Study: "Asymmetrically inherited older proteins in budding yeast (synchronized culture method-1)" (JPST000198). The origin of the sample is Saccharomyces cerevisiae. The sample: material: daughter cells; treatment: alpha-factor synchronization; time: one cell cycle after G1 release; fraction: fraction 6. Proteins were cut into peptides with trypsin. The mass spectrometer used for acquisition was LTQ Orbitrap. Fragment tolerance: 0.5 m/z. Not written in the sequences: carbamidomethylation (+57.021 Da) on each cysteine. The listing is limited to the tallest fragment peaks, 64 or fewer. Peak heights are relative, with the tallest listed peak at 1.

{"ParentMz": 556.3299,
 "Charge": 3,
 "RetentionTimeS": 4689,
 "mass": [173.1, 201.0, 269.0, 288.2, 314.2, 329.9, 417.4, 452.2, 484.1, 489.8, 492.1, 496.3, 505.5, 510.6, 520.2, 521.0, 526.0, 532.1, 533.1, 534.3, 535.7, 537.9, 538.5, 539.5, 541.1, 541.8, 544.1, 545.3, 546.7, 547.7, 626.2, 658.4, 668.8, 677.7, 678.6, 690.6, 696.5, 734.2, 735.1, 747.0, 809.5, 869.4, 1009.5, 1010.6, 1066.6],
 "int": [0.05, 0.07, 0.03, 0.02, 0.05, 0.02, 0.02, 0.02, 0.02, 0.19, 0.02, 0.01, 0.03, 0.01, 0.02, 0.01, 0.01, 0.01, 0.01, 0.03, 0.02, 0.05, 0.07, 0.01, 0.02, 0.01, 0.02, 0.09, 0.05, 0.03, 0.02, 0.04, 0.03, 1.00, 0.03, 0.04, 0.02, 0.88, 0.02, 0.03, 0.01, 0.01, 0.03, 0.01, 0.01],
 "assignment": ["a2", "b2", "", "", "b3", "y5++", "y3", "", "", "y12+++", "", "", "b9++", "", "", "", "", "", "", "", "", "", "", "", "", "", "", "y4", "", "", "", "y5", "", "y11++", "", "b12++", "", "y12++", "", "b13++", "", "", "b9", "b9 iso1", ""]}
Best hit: TVIPIKEEVLQEIR (50%); alternatively TVIPLKEEVLQEIR (50%)
Leucine and isoleucine cannot be told apart here.